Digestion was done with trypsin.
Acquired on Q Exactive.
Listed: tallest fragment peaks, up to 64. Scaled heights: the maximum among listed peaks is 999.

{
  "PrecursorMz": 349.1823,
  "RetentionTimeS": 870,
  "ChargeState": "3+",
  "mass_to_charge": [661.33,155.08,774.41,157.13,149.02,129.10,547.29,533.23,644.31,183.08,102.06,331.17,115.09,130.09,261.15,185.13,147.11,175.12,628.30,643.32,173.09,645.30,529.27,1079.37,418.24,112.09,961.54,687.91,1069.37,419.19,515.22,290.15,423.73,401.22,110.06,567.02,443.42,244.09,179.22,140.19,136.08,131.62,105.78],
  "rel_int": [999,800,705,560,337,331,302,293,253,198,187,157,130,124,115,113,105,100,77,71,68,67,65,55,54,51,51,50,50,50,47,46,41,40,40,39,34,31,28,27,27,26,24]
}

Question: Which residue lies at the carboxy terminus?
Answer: K (lysine).

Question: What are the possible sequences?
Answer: EAALNERDK
Estimated probability: 99%
Other contenders: none in contention

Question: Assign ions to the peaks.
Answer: 102.06: a1; 112.09: R-NH3 immonium; 129.10: y1-H2O; 130.09: y1-NH3; 147.11: y1; 157.13: AL-CO internal; 173.09: a2; 183.08: b2-H2O; 185.13: AL internal; 244.09: NE internal; 331.17: y5(2+); 401.22: y3-NH3; 418.24: y3; 515.22: NERD internal; 529.27: y4-H2O; 547.29: y4; 628.30: b6; 643.32: y5-H2O; 644.31: y5-NH3; 661.33: y5; 774.41: y6

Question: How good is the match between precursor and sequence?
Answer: Using the theoretical m/z of 349.1806, one obtains an error of +4.9 ppm.

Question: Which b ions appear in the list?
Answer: b6.